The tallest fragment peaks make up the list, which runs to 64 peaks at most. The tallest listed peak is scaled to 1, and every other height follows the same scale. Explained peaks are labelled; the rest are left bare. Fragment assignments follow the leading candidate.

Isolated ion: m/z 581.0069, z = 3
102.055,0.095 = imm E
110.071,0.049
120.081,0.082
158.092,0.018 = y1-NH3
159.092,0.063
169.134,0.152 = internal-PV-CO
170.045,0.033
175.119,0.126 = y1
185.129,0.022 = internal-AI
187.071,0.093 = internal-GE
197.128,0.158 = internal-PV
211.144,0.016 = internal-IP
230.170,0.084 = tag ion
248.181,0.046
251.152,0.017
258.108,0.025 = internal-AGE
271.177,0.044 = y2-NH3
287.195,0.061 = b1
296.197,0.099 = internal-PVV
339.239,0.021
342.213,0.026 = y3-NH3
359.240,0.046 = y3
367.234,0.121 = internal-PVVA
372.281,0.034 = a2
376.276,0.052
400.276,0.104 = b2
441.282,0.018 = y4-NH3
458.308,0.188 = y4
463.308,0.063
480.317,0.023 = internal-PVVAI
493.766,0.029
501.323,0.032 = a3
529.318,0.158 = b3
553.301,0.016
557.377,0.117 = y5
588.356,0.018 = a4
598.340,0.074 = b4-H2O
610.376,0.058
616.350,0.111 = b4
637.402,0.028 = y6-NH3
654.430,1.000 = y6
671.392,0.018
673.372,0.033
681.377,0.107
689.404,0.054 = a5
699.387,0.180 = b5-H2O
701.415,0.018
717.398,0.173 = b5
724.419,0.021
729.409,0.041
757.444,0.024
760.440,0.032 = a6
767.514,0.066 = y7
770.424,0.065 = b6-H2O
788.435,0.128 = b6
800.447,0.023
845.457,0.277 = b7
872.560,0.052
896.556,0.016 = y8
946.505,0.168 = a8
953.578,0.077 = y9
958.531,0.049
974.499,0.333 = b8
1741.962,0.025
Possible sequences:
* (tmt)-GLESTAGEIPVVAIR: confident
Modified residues: a TMT 6/10/11-plex tag on the N-terminus; Monoisotopic mass: 1739.9984 Da; Intensity explained: 83%; Backbone bonds with an ion: 13 of 14

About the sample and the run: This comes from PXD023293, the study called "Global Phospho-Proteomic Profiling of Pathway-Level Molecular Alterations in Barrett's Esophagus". Species of origin: Homo sapiens. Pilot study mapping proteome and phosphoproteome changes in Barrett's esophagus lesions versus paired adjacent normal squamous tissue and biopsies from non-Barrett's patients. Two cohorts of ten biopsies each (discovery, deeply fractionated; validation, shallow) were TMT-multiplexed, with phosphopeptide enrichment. Experimental condition: material: esophageal biopsy; multiplexed: Barrett's esophagus, paired adjacent normal and non-Barrett's control biopsies. The peptides come from proteins digested with trypsin. For these measurements the instrument was Q Exactive HF-X. Processing: isotope clusters collapsed and converted to charge 1; other peaks left as measured.